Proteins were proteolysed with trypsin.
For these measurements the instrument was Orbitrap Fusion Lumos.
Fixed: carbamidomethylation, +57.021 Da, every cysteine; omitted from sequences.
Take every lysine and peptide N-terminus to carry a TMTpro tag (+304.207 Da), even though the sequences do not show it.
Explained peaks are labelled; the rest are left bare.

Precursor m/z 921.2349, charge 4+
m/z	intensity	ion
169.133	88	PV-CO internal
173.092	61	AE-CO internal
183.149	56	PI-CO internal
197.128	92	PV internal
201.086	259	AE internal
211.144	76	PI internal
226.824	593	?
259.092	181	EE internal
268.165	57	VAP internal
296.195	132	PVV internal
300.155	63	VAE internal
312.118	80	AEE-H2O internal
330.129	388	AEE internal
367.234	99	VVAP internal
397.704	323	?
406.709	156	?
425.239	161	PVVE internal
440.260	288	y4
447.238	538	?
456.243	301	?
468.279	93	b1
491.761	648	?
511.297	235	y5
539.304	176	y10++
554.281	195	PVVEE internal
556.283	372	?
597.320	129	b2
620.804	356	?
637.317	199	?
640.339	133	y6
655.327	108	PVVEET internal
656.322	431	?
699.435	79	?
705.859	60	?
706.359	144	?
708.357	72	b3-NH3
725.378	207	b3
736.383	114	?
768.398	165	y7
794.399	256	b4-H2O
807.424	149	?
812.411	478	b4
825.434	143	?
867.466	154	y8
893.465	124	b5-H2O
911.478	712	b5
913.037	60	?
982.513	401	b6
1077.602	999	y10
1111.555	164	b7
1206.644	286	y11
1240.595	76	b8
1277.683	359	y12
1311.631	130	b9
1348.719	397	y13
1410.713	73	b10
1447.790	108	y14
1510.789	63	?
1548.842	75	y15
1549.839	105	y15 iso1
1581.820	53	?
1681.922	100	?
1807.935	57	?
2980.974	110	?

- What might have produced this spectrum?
  YEQSVAEEAVVAPVVEETVAAEPIVQEAPAPR (prob. 99%)

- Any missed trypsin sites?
  No, none.

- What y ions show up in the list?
  y4, y5, y6, y7, y8, y10, y11, y12, y13, y14 and y15.

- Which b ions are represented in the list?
  b1, b2, b3, b4, b5, b6, b7, b8, b9 and b10.